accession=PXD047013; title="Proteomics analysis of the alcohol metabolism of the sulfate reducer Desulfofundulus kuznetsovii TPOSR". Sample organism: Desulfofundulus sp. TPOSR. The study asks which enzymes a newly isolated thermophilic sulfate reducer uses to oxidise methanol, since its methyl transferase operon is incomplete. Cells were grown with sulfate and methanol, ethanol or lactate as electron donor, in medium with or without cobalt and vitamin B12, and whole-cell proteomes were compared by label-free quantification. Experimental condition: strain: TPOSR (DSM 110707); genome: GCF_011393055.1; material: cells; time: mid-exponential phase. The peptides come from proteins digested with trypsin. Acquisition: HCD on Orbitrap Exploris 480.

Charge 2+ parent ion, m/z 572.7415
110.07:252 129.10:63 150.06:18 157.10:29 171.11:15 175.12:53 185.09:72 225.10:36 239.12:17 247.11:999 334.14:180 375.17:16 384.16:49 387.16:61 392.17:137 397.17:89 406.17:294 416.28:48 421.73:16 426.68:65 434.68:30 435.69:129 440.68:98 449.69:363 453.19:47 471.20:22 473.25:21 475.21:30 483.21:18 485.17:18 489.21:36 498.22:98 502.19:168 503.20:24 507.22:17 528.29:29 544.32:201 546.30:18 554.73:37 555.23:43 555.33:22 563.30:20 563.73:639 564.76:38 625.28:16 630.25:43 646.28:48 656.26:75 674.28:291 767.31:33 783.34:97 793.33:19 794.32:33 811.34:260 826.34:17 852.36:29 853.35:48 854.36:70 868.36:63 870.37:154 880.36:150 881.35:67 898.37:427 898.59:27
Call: RDDDATHSPM
Est. probability: 99%
Not ruled out: -
Elemental formula: C44H69N15O19S | Theoretical neutral mass: 1143.4615 Da | Precursor error: +6.1 ppm | Explained intensity: 78% | Bonds covered: 6 of 9 | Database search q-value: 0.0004
Fragment assignments: immonium H 110.07, y1 150.06, int SP-CO 157.10, int SP 185.09, int HS 225.10, int TH 239.12, y2 247.11, y3 334.14, b3 387.16, b7-H2O++ 397.17, b7++ 406.17, b8-H2O++ 440.68, b8++ 449.69, y4-H2O 453.19, y4 471.20, b4-NH3 485.17, b9-H2O++ 489.21, b9++ 498.22, b4 502.19, precursor-H2O++ 563.73, y6-H2O 625.28, a6 646.28, b6-H2O 656.26, b6 674.28, a7 783.34, b7-H2O 793.33, b7-NH3 794.32, b7 811.34, a8 870.37, b8-H2O 880.36, b8-NH3 881.35, b8 898.37